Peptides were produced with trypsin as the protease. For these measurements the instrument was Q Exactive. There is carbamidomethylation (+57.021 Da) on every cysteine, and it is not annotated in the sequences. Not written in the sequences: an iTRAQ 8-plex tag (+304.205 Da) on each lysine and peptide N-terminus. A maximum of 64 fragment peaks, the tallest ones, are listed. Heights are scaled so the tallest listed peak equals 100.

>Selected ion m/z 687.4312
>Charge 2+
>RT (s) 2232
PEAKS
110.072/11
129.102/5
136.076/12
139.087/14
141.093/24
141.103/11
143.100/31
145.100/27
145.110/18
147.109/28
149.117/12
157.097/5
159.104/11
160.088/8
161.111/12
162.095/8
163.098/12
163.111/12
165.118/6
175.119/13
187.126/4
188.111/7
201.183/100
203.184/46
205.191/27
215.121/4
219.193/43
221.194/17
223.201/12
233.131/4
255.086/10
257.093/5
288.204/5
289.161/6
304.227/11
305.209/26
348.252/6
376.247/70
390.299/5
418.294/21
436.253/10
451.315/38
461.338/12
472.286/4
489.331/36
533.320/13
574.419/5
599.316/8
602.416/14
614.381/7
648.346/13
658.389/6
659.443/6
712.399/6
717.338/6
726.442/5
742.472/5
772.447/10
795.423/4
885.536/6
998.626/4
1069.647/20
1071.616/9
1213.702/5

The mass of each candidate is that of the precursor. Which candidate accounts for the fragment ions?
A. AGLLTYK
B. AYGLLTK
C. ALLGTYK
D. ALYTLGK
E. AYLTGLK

C
Matched b and y fragment ions: 5 for A, 3 for B, 9 for C, 5 for D and 3 for E.

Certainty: 99%
Peak assignments: 136.08 imm(Y); 305.21 intact tag; 348.25 a1; 376.25 b1; 451.32 y1; 461.34 a2; 489.33 b2; 574.42 a3; 602.42 b3; 614.38 y2; 659.44 b4; 742.47 b5-18; 772.45 y4; 885.54 y5; 998.63 y6